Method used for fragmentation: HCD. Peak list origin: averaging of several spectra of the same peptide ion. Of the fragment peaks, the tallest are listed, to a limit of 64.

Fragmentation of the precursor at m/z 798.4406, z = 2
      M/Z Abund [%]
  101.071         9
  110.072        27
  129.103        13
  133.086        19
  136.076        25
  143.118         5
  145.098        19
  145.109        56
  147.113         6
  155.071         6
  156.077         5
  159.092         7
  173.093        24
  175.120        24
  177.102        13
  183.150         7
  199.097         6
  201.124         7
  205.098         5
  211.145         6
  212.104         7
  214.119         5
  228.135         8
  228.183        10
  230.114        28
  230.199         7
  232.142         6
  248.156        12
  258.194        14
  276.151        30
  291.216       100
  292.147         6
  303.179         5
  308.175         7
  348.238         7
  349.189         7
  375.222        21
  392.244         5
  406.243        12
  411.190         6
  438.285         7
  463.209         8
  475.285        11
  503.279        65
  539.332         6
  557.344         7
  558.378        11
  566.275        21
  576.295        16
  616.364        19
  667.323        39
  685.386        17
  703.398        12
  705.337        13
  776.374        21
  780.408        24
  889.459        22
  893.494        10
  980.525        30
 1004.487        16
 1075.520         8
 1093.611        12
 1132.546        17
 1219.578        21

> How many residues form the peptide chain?
Number of residues: 11.

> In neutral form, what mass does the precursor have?
Taking the proton mass 1.00728 off the m/z and then multiplying by 2 gives 1594.867 Da.

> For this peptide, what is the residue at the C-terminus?
K (lysine).

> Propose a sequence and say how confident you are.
{"[+144.1021]-MVQISIITC[+57.0215]DK[+144.1021]": "high"}

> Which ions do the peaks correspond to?
101.07: Imm-Q, 145.11: whole tag, 201.12: int IS, 228.14: int VQ, 248.16: a(1), 276.15: b(1), 291.22: y(1), 375.22: b(2), 406.24: y(2), 475.29: a(3), 503.28: b(3), 566.28: y(3), 616.36: b(4), 667.32: y(4), 685.39: b(5)-H2O, 703.40: b(5), 780.41: y(5), 893.49: y(6), 980.53: y(7), 1093.61: y(8)

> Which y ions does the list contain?
y1, y2, y3, y4, y5, y6, y7 and y8.